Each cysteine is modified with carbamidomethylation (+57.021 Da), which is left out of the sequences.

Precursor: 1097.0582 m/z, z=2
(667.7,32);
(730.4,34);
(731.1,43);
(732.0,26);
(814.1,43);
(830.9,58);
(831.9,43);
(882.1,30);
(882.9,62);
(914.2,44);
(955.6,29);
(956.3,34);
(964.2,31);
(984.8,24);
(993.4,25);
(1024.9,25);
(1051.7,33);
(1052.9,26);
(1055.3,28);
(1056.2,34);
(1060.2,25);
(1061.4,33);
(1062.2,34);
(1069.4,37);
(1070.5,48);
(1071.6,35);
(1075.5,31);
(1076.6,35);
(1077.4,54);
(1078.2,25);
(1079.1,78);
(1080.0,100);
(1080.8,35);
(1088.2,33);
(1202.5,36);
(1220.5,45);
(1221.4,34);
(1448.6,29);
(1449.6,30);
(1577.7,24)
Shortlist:
1. QNNFLQDILNSQLEFIEK (prob. 60%)
2. something else (prob. 40%)
Measured neutral mass: 2192.102 Da
Labelled peaks: y11^2+ 667.7; b8-H2O 955.6; y8 993.4; prec-H2O^2+ 1088.2; y10 1220.5; y10 M+1 1221.4; y12 1448.6; y12 M+1 1449.6

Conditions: The biological material was derived from Pieris rapae rapae. Experimental condition: health: wild-caught adult male. Protein cleavage by trypsin. Acquisition: CID on Orbitrap Fusion Lumos. Fragment m/z values are accurate only to about 0.5.